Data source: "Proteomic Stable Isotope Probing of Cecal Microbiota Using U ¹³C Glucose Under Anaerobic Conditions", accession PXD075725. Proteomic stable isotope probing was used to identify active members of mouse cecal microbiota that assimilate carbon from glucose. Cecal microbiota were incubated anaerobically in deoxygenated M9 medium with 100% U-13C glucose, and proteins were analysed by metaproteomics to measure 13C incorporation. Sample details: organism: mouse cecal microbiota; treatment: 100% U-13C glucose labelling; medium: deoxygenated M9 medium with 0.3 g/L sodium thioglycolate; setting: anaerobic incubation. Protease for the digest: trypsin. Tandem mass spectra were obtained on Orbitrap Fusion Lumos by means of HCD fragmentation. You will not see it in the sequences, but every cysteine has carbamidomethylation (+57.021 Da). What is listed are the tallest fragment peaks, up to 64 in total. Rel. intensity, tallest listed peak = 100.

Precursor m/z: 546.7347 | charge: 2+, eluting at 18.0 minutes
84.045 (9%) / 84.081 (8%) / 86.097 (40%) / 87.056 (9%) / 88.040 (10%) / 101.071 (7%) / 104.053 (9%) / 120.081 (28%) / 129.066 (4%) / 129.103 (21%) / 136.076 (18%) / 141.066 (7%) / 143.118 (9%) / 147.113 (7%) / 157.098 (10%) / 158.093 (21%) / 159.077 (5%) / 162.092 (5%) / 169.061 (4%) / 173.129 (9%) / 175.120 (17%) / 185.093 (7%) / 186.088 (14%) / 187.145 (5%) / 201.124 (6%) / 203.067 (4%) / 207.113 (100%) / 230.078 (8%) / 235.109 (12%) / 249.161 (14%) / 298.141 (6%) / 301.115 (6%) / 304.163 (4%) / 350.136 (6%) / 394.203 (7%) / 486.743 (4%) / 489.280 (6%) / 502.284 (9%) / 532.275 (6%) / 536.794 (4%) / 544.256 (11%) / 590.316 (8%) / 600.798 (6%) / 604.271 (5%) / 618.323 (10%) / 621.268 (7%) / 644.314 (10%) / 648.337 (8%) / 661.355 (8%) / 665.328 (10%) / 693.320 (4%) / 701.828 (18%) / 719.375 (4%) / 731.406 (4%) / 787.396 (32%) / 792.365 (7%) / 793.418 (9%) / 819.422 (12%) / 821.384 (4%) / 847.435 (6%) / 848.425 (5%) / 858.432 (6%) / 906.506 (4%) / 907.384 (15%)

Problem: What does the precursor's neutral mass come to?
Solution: 1091.455 Da [(m/z − 1.00728) × 2].

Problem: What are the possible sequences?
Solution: NADMEDLER - 99%

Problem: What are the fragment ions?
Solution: 175.120 y1; 304.163 y2; 532.275 y4; 792.365 y6; 907.384 y7; 186.088 b2; 301.115 b3; 169.061 b2-NH3; 87.056 a1; 158.093 a2; 84.045 E-H2O immonium; 86.097 L/I immonium; 88.040 D immonium; 104.053 M immonium